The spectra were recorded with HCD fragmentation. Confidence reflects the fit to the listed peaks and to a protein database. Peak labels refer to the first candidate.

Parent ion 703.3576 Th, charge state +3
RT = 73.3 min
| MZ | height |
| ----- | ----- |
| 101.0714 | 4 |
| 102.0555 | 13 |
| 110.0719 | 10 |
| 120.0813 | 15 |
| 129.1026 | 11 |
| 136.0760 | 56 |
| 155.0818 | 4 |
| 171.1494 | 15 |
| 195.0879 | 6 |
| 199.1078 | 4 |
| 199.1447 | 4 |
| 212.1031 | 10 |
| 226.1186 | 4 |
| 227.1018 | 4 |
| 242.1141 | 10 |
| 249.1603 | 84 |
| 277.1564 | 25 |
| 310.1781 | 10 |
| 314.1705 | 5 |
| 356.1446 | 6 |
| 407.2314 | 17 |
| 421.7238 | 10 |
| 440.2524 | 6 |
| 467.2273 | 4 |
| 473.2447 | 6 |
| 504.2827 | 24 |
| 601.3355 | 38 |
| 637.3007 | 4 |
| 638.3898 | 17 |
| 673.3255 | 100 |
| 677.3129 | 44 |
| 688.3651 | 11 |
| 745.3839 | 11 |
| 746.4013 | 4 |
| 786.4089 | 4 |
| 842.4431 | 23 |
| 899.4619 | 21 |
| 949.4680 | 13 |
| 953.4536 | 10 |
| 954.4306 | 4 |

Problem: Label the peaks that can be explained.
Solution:
m/z 310.1781: y2
m/z 407.2314: y3
m/z 504.2827: y4
m/z 601.3355: y5
m/z 688.3651: y6
m/z 745.3839: y7
m/z 842.4431: y8
m/z 421.7238: y8++
m/z 899.4619: y9
m/z 199.1447: b2
m/z 314.1705: b3
m/z 638.3898: b6
m/z 129.1026: y1-H2O
m/z 171.1494: a2
m/z 155.0818: int GP
m/z 199.1078: int PE-CO
m/z 212.1031: int GPG
m/z 227.1018: int PE
m/z 242.1141: int PGS
m/z 356.1446: int PEE
m/z 440.2524: int VDKP
m/z 102.0555: imm. E
m/z 136.0760: imm. Y

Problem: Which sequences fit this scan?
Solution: VVDKPVPEESEGPGSPPPYK
Chance of being right: 0.99

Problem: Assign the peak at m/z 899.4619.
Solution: The signal at m/z 899.4619 corresponds to y9, namely the last 9 residues (GPGSPPPYK), charge 1+.

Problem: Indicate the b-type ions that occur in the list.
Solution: b2, b3 and b6.

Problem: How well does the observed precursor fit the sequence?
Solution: The theoretical value, m/z 703.3564, yields a relative error of +1.7 ppm.